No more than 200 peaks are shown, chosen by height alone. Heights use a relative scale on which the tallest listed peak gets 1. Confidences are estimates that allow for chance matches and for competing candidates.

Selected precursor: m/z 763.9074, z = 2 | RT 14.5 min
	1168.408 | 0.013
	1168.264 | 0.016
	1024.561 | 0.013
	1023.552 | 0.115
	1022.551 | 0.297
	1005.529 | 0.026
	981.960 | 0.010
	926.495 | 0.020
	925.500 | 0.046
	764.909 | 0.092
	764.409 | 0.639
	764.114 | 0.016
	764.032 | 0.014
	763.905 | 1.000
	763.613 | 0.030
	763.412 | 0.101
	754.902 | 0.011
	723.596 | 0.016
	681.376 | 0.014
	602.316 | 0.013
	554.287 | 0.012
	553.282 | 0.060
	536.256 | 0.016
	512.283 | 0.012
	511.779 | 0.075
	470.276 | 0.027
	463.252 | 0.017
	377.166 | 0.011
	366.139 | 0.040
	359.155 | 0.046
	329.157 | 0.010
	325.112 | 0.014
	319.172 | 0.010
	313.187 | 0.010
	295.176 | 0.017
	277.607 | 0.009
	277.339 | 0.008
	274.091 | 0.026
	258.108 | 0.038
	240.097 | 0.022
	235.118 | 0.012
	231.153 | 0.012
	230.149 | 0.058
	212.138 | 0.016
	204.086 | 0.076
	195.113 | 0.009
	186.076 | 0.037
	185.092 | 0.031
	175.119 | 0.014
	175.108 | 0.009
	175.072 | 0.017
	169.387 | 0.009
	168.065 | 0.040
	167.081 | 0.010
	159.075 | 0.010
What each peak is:
  175.119 y1 +R
  319.172 y3 +GS
  553.282 y5 +PH
  681.376 y6 +K
  925.500 y8 +PF
  463.252 y8^2
  1022.551 y9 +P
  511.779 y9^2
  175.072 b2 +SS
  377.166 b4 +TT
  602.316 b6 +KP
  536.256 y5-17
  1005.529 y9-17
  258.108 b3-18
  359.155 b4-18
  754.902 precursor-18^2
  763.905 precursor^2
  195.113 int. PP
  212.138 int. TK-18
  230.149 int. TK
  235.118 int. PH
  470.276 int. KPPF
  231.153 int. TK 13C
  512.283 y9^2 13C
  554.287 y5 13C
  764.409 precursor^2 13C
  764.909 precursor^2 13C2
  1023.552 y9 13C
  1024.561 y9 13C2
Sequence: SSTTKPPFKPHGSR 99%
Mods: none | Precursor mass error: +0.1 ppm | Bonds covered: 8 of 13 | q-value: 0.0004 | Order not shown by the fragments: P7-F8, P10-H11, G12-S13

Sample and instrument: Proteolytic enzyme: trypsin. Spectra were acquired by HCD fragmentation.